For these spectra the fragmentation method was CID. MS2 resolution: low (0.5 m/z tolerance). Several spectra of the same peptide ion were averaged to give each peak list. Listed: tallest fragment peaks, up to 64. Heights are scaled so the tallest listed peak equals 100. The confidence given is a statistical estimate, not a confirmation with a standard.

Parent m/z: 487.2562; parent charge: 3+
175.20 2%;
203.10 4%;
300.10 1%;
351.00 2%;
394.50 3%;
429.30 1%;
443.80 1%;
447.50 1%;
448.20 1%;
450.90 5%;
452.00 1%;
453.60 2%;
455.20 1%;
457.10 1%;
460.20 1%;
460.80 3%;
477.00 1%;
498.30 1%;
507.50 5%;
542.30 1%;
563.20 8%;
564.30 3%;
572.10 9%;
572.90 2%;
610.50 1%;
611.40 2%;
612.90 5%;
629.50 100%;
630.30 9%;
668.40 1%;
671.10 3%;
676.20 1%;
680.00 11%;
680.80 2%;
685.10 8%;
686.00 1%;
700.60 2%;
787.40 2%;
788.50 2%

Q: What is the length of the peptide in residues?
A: Residues: 12.

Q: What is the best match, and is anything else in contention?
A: TTDELISHFQLR
P(correct): 0.99

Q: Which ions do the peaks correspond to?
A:
* 203.10 = b2
* 394.50 = y6 2+
* 450.90 = y7 2+
* 507.50 = y8 2+
* 563.20 = y4
* 564.30 = y4 isotope
* 572.10 = y9 2+
* 629.50 = y10 2+
* 680.00 = y11 2+
* 787.40 = y6

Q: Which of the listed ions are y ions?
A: y4, y6, y7, y8, y9, y10 and y11.

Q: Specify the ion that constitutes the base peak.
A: For m/z 629.50, the assignment is y10 2+: the last 10 residues (DELISHFQLR), charge 2+.

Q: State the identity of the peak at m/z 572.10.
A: The peak at m/z 572.10 is the ion y9 2+, which here means the last 9 residues (ELISHFQLR), charge 2+.